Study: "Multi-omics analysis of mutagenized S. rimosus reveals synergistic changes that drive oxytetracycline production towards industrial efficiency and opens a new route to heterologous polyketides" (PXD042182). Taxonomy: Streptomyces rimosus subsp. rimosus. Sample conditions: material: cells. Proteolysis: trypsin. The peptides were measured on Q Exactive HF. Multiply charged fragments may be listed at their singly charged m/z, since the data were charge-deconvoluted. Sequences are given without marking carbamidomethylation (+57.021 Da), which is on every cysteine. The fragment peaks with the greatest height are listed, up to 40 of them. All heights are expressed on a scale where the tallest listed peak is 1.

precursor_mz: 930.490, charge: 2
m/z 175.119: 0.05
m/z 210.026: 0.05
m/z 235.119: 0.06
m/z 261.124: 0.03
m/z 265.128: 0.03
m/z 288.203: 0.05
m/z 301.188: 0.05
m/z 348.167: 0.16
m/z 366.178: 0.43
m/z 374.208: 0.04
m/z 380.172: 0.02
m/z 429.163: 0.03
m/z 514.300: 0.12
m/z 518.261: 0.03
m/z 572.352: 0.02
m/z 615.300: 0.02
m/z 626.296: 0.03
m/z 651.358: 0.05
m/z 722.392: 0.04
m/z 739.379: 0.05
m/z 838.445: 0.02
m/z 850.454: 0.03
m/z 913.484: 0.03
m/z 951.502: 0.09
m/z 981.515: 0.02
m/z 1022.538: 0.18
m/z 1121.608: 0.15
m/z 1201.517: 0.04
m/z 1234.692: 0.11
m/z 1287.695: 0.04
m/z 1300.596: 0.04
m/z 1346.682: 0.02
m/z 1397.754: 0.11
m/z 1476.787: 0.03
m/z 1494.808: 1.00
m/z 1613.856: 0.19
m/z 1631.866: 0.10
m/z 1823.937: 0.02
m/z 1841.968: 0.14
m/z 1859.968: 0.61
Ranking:
- EVHPYLVATQAHPELR	0.99
Intensity explained: 86%; Bond coverage: 13 of 15; Protein: CTP synthase (pyrG, A0ABY3ZAP3); Protein's organism: Streptomyces rimosus; Observed mass: 1858.965 Da; Residues the ladder does not order: E1-V2, P13-E14
Fragment matches:
175.119	y1
235.119	int. HP
261.124	int. PY
288.203	y2
348.167	b3-H2O
366.178	b3
374.208	int. PYL
514.300	y4
626.296	b5
651.358	y5
722.392	y6
739.379	b6
838.445	b7
850.454	y7
951.502	y8
1022.538	y9
1121.608	y10
1234.692	y11
1346.682	b12
1397.754	y12
1476.787	y13-H2O
1494.808	y13
1613.856	y14-H2O
1631.866	y14
1859.968	p